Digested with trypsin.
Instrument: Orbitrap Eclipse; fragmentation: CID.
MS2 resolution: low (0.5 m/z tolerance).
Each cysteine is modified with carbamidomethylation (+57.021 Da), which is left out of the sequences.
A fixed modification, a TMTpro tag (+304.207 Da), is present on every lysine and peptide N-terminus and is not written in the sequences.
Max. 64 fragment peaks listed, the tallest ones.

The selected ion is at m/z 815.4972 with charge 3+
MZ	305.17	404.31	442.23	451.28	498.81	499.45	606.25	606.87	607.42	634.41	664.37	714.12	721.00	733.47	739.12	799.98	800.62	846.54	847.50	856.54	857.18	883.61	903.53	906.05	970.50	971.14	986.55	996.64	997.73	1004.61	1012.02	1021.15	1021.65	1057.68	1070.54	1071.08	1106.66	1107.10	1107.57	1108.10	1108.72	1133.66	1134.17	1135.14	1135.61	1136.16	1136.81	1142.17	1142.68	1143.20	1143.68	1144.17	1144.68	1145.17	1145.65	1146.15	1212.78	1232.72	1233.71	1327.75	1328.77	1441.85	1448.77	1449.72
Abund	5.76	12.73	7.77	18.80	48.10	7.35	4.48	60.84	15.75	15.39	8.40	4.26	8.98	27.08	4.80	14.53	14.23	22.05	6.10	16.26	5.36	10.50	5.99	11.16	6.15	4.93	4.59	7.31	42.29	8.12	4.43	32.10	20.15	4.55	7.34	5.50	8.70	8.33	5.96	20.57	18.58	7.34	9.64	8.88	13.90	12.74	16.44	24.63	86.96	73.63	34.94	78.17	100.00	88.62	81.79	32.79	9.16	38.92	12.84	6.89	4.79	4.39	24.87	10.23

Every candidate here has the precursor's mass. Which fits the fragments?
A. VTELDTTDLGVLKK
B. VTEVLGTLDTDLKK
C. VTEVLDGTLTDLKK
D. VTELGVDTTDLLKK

It is B, VTEVLGTLDTDLKK. Matched b and y ions per candidate: 12 for A, 24 for B, 20 for C and 14 for D.

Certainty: secure, 99%
Interpreted peaks: 404.31 [b1]; 442.23 [y2(2+)]; 451.28 [y1]; 498.81 [y3(2+)]; 606.87 [y5(2+)]; 634.41 [b3]; 664.37 [y6(2+)]; 721.00 [y7(2+)]; 733.47 [b4]; 799.98 [y9(2+)]; 846.54 [b5]; 856.54 [y10(2+)]; 883.61 [y2]; 903.53 [b6]; 906.05 [y11(2+)]; 970.50 [y12(2+)]; 986.55 [b7-H2O]; 996.64 [y3]; 997.73 [b13(2+)]; 1004.61 [b7]; 1012.02 [y13-H2O(2+)]; 1021.15 [y13(2+)]; 1212.78 [y5]; 1232.72 [b9]; 1233.71 [b9 isotope]; 1327.75 [y6]; 1328.77 [y6 isotope]; 1448.77 [b11]; 1449.72 [b11 isotope]